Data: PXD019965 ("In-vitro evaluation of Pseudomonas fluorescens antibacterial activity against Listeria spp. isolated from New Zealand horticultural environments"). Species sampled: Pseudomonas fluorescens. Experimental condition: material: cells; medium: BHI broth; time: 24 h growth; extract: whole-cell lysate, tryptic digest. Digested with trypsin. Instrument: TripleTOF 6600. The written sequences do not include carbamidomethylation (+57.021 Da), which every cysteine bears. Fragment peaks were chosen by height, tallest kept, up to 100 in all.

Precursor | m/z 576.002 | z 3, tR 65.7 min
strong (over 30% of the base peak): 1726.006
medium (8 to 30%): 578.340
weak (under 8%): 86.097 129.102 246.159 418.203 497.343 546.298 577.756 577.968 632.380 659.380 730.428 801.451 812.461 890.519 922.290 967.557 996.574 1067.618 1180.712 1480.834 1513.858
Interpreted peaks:
86.097: immonium L/I
246.159: y2
418.203: y4
546.298: y5
659.380: y6
730.428: y7
801.451: y8
812.461: b7
996.574: b9
1067.618: b10
1180.712: b11
1480.834: b14
1513.858: y14
Call: VLTLRDNLAALKGDAR (prob. 0.50); VLTLRDNLAAIKGDAR (prob. 0.50)
Mass alone cannot separate the I and L versions.